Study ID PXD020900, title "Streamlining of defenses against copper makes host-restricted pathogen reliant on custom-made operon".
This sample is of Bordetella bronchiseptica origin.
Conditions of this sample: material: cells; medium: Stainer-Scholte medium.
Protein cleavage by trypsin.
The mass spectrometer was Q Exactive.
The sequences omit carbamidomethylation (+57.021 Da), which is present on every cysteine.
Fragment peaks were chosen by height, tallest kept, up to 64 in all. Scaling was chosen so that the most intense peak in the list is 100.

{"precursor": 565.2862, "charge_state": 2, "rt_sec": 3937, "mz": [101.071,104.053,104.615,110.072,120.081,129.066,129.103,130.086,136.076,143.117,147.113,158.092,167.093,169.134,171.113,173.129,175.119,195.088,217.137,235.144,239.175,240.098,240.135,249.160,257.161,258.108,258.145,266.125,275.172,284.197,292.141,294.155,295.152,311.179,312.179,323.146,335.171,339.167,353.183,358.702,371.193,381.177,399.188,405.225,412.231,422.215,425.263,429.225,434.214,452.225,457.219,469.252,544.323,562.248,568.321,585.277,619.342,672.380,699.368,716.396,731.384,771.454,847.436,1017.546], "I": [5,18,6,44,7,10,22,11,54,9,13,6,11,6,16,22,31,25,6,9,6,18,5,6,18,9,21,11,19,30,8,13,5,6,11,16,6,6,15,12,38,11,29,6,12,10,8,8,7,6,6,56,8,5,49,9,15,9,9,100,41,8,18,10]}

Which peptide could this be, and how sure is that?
{"(pyro)-QSSLYVGHQK": "very high, 99%"}

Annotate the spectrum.
147.11 y1 +K | 275.17 y2 +Q | 412.23 y3 +H | 469.25 y4 +G | 568.32 y5 +V | 731.38 y6 +Y | 399.19 b4 | 562.25 b5 +Y | 129.10 y1-H2O | 130.09 y1-NH3 | 257.16 y2-H2O | 258.15 y2-NH3 | 452.23 y4-NH3 | 381.18 b4-H2O | 258.11 a3 | 371.19 a4 | 294.16 internal VGH | 323.15 internal GHQ | 422.22 internal VGHQ | 457.22 internal YVGH | 101.07 immonium Q | 110.07 immonium H | 136.08 immonium Y
Probably co-isolated: IGIMPGHIHR (2+), giving 171.11 b2 | 175.12 y1 | 284.20 b3 | 312.18 y2 | 425.26 y3 | 619.34 y5 | 716.40 y6 | 847.44 y7 | 1017.55 y9